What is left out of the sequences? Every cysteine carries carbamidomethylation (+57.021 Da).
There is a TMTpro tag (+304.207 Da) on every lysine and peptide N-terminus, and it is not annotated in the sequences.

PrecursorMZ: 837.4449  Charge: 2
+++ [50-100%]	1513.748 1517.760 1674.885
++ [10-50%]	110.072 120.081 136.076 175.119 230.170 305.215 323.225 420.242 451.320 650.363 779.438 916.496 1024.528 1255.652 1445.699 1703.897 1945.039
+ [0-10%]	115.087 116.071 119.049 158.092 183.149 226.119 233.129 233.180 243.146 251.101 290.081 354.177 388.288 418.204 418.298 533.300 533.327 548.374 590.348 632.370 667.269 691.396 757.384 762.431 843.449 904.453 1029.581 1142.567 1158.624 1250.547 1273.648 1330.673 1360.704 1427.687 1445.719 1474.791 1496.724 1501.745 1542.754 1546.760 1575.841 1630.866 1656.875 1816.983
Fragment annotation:
175.12 → y1 +R
650.36 → y5
420.24 → b1 +D
533.33 → b2 +I
590.35 → b3 +G
691.40 → b4 +T
762.43 → b5 +A
1024.53 → b7 +FD
158.09 → y1-NH3
120.08 → imm F
305.22 → intact tag
Proposed peptides:
1) DIGTAFDLSQFR | almost certain
Chemical formula: C69[13C]7H117N17[15N]2O23
Theoretical neutral mass: 1672.8745 Da
Precursor mass error: +0.4 ppm
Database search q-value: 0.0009
Protein match: Acetylserotonin O-methyltransferase (LOC103065630, A0A9F2REI9)
Neutral mass: 1672.875 Da
Residues the ladder does not order: F6-D7, L8-F11

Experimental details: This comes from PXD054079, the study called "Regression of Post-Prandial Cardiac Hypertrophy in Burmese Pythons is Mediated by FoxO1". Species sampled: Python bivittatus. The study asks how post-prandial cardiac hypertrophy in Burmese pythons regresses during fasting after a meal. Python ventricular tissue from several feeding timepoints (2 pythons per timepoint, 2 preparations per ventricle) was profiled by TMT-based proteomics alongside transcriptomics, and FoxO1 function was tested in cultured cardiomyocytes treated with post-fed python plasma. Experimental condition: material: heart ventricle tissue; mixed: pooled feeding timepoints (TMT multiplex). Proteins were cut into peptides with trypsin. These spectra were measured on Q Exactive HF-X. Processing: isotope clusters collapsed and converted to charge 1; other peaks left as measured.